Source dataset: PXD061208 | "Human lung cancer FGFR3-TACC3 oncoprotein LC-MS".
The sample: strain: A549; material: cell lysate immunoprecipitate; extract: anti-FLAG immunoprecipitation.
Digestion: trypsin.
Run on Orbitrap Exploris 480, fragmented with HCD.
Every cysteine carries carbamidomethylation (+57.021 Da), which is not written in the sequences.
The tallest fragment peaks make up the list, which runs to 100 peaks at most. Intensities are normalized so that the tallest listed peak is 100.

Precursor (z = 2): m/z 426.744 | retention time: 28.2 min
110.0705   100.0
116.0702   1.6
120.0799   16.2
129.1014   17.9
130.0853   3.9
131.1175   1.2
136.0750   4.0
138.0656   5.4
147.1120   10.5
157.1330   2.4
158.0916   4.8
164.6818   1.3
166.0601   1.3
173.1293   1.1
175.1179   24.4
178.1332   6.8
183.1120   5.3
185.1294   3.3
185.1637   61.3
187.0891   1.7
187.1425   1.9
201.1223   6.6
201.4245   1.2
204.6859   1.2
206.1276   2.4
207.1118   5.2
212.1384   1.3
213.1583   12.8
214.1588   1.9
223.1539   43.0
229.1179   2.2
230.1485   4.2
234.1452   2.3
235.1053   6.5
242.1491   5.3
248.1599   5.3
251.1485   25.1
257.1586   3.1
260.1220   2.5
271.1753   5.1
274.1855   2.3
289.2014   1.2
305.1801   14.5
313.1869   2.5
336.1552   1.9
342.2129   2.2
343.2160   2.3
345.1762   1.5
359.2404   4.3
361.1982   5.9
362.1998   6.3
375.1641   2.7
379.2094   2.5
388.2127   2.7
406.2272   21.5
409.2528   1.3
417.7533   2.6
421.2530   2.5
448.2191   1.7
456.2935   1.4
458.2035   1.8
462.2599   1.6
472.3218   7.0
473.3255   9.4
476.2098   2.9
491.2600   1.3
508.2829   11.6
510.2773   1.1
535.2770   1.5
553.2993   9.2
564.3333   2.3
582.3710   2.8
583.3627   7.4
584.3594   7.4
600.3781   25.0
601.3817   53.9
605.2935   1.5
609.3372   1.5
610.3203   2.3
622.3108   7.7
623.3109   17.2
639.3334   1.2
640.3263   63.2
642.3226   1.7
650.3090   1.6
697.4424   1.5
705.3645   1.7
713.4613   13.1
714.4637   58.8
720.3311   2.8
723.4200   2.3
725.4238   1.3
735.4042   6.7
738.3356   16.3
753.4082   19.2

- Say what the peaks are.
  640.3263 (y6), 185.1637 (a2), 406.2272 (y4), 753.4082 (y7), 129.1014 (y1-H2O), 120.0799 (immonium F), 305.1801 (y3), 213.1583 (b2), 147.1120 (y1), 553.2993 (y5), 622.3108 (y6-H2O), 735.4042 (y7-H2O), 248.1599 (y2), 230.1485 (y2-H2O), 130.0853 (y1-NH3), 388.2127 (y4-H2O), 260.1220 (int. TGT), 336.1552 (int. SFT)

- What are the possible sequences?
  VLSFTGTK [near certain]